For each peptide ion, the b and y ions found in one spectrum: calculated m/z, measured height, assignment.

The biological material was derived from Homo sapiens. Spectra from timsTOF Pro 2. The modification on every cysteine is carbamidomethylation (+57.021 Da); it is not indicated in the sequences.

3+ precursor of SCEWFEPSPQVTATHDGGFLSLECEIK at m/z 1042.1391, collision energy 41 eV
248.070	76	b2
377.113	69	b3
549.270	35	y4
563.192	97	b4
710.260	63	b5
803.383	72	y14^2+
839.303	95	b6
878.429	43	y7
889.425	36	y16^2+
936.356	22	b7
1051.515	90	y19^2+
1143.557	100	y21^2+
1208.078	33	y22^2+
1281.613	65	y23^2+
1374.652	69	y24^2+

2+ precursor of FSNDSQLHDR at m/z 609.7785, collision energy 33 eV
235.108	100	b2
551.210	37	b5
679.268	17	b6
755.379	69	y6
984.449	26	y8
1071.481	51	y9

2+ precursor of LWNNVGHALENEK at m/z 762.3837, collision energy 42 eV
300.171	33	b2
390.198	52	y3
414.214	52	b3
519.241	23	y4
528.257	21	b4
627.325	41	b5
632.325	24	y5
684.346	39	b6
703.362	93	y6
821.405	50	b7
840.421	100	y7
892.442	29	b8
897.442	44	y8
996.511	43	y9
1005.526	18	b9
1110.554	32	y10
1224.597	24	y11
1248.612	33	b11
1410.676	20	y12

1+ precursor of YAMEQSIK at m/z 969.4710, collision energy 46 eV
366.148	57	b3
475.287	75	y4
495.191	100	b4
604.330	44	y5
710.281	83	b6
735.371	63	y6
806.408	33	y7
823.365	33	b7

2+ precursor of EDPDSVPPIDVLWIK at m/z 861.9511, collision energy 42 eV
446.276	26	y3
457.157	21	b4
544.189	34	b5
559.360	28	y4
643.257	90	b6
658.429	33	y5
740.310	20	b7
773.456	16	y6
837.362	24	b8
886.540	19	y7
983.592	47	y8
1080.645	100	y9
1179.714	12	y10
1266.746	17	y11
1277.626	2	b12
1478.825	15	y13

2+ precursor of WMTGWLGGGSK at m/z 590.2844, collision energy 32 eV
348.188	100	y4
419.175	81	b3
476.196	65	b4
518.293	54	y6
704.373	71	y7
761.394	96	y8
775.360	68	b6
862.442	70	y9
993.482	29	y10

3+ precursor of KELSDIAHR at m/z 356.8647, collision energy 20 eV
312.178	82	y2
383.215	100	y3
406.225	64	y7^2+
496.299	42	y4
573.288	49	b5
698.358	59	y6

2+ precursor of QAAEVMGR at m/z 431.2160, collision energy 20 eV
232.140	100	y2
363.181	79	y3
462.249	72	y4
499.251	55	b5
591.292	50	y5
662.329	35	y6
733.366	54	y7

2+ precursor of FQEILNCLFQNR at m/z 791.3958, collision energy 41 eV
276.134	82	b2
405.177	25	b3
417.220	57	y3
518.261	67	b4
564.289	38	y4
677.373	49	y5
837.404	100	y6
951.447	26	y7
1064.531	28	y8
1177.615	21	y9
1306.657	10	y10

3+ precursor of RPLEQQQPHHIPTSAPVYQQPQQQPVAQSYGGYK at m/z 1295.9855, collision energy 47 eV
674.314	52	y6
682.863	61	b11^2+
802.373	86	y7
839.913	5	y15^2+
860.948	100	b15^2+
873.410	33	y8
880.464	51	b7
977.516	47	b8
1069.531	48	y10
1168.598	60	b20^2+
1261.619	80	y23^2+
1409.213	74	b24^2+